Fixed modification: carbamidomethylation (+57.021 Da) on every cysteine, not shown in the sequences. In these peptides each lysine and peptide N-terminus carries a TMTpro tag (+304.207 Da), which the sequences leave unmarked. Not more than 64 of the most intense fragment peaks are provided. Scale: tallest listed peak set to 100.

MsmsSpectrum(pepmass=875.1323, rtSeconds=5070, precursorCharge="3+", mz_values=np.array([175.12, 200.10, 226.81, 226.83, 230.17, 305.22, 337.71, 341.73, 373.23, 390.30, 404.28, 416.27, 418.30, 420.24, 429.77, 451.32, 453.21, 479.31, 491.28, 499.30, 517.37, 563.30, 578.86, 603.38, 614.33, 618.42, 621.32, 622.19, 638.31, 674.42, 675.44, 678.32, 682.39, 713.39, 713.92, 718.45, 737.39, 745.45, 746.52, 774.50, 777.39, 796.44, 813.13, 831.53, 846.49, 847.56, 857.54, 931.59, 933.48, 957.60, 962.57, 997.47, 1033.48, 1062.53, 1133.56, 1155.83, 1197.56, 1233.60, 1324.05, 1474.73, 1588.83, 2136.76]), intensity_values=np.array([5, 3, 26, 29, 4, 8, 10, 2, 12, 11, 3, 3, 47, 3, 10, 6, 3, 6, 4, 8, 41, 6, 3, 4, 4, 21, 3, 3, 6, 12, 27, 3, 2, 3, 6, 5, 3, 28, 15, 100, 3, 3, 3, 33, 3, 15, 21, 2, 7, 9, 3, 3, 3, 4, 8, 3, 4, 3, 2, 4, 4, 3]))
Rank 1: QVAAALVQAGNVAEGYVN[+0.9840]GM[+15.9949]LAR
Estimated probability: 0.90
Elemental formula: C107[13C]7H188N30[15N]2O36S | Precursor mass error: -0.4 ppm | Backbone bonds with an ion: 10 of 22 | Neutral mass: 2622.375 Da
What each peak is:
y1	175.12
y5	563.30
y6	678.32
y7	777.39
y9	997.47
y11	1197.56
b3	603.38
b4	674.42
b5	745.45
b7	957.60
y5-CH4SO	499.30
y6-CH4SO	614.33
y7-CH4SO	713.39
y9-CH4SO	933.48
y11-CH4SO	1133.56
y15-CH4SO	1474.73
whole tag	305.22

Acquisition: The proteins were cleaved with trypsin. Instrument | Orbitrap Fusion Lumos.